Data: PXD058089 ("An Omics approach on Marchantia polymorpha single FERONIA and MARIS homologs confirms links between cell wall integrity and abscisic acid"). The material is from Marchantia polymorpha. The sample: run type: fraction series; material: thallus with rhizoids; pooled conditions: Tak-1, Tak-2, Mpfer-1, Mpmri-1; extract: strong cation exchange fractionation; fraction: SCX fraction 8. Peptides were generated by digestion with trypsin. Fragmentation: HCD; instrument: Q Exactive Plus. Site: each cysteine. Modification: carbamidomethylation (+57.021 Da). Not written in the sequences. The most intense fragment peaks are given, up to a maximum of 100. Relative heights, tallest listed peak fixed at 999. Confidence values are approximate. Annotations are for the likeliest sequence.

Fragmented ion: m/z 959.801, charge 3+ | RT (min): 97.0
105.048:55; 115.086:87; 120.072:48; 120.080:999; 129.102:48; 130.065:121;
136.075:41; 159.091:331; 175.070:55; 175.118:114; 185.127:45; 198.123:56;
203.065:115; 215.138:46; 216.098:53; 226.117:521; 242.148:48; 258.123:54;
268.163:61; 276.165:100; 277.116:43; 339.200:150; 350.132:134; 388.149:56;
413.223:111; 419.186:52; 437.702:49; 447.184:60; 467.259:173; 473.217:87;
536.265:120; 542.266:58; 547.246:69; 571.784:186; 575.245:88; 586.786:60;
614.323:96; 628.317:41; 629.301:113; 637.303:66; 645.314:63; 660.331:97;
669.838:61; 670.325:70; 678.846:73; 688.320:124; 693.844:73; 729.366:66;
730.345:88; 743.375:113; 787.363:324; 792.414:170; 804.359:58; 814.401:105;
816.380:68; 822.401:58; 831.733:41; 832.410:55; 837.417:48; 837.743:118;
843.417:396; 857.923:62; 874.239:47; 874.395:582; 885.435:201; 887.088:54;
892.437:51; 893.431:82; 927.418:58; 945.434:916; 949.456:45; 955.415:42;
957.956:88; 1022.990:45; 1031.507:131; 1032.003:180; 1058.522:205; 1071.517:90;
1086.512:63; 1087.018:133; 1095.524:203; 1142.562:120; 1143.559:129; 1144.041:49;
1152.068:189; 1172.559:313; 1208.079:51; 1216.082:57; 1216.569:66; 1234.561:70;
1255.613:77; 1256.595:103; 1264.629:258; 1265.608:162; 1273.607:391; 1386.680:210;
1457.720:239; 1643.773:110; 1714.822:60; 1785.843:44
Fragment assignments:
175.118	y1 +R
276.165	y2 +T
413.223	y3 +H
542.266	y4 +E
629.301	y5 +S
730.345	y6 +T
787.363	y7 +G
874.395	y8 +S
437.702	y8^2+
945.434	y9 +A
473.217	y9^2+
1058.522	y10 +I
1172.559	y11 +N
586.786	y11^2+
1273.607	y12 +T
637.303	y12^2+
1386.680	y13 +L
693.844	y13^2+
1457.720	y14 +A
729.366	y14^2+
1643.773	y15 +W
822.401	y15^2+
1714.822	y16 +A
857.923	y16^2+
1785.843	y17 +A
893.431	y17^2+
957.956	y18^2+ +E
1031.507	y19^2+ +F
1095.524	y20^2+ +Q
1152.068	y21^2+ +L
1216.082	y22^2+ +Q
1264.629	y23^2+ +P
843.417	y23^3+
892.437	y24^3+ +F
203.065	b2 +SD
350.132	b3 +F
447.184	b4 +P
575.245	b5 +Q
688.320	b6 +L
816.380	b7 +Q
1234.561	b11
927.418	y9-18
1255.613	y12-18
1256.595	y12-17
949.456	y18-17^2+
1022.990	y19-17^2+
1086.512	y20-18^2+
1087.018	y20-17^2+
1143.559	y21-17^2+
670.325	b6-18
1216.569	b11-18
175.070	a2
419.186	a4
547.246	a5
660.331	a6
185.127	internal-AL
198.123	internal-PQ-28
215.138	internal-LT
216.098	internal-TN
226.117	internal-PQ
242.148	internal-QL
258.123	internal-AW
277.116	internal-FE
339.200	internal-PQL
467.259	internal-PQLQ
614.323	internal-PQLQF
120.080	imm. F
159.091	imm. W
1032.003	y19^2+ isotope
Call: SDFPQLQFEAAWALTNIASGTSEHTR
Confidence: 0.99
Modified residues: none
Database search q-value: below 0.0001
Protein: Importin subunit alpha (AXG93_154s1720, A0A176VIB3)
Species: Marchantia polymorpha
Neutral mass: 2876.381 Da
Order not fixed by the main ion series: S1-D2